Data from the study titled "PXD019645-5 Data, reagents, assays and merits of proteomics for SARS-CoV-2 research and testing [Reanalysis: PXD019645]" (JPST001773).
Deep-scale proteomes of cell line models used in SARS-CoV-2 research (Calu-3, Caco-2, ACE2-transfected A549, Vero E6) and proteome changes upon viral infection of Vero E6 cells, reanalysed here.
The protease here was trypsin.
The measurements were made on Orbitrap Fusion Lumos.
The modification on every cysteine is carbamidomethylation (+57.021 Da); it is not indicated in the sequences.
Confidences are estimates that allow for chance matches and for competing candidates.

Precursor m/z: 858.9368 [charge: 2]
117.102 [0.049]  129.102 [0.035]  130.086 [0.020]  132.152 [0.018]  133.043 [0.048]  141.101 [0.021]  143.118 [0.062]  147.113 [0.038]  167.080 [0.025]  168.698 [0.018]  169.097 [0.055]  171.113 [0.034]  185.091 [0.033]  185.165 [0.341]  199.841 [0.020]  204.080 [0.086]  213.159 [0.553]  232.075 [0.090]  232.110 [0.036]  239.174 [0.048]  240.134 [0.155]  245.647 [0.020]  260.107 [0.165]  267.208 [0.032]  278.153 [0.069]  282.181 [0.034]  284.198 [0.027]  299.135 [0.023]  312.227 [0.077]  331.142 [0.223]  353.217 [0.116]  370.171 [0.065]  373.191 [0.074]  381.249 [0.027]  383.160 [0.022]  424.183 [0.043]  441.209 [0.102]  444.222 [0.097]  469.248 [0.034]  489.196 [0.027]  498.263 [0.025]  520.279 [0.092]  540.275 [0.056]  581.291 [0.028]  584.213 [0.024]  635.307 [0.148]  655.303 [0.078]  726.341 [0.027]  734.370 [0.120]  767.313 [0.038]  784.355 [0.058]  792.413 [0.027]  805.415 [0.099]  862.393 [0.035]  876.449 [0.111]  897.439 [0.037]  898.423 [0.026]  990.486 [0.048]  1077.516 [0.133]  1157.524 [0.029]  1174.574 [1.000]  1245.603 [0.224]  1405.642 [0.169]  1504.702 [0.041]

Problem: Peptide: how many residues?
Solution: 16 residues long.

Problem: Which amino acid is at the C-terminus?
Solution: It is lysine (K).

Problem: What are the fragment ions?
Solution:
147.113,y1
278.153,y2
520.279,y4
635.307,y5
734.370,y6
805.415,y7
876.449,y8
990.486,y9
1077.516,y10
1174.574,y11
1245.603,y12
1405.642,y13
1504.702,y14
213.159,b2
312.227,b3
129.102,y1-H2O
130.086,y1-NH3
185.165,a2
141.101,int(AP-CO)
143.118,int(AV-CO)
167.080,int(PS-H2O)
169.097,int(AP)
171.113,int(AV)
185.091,int(PS)
204.080,int(CA-CO)
232.075,int(CA)
232.110,int(VC-CO)
260.107,int(VC)
299.135,int(PSN)
331.142,int(VCA)
370.171,int(APSN)
373.191,int(LVC)
441.209,int(PSNAA)
540.275,int(PSNAAV)
133.043,Imm-C(cam)

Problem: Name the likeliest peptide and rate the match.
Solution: VLVCAPSNAAVDELMK
Certainty: confident

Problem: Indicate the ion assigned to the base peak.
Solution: The ion observed at m/z 1174.574 is y11. It represents the last 11 residues (PSNAAVDELMK), charge 1+.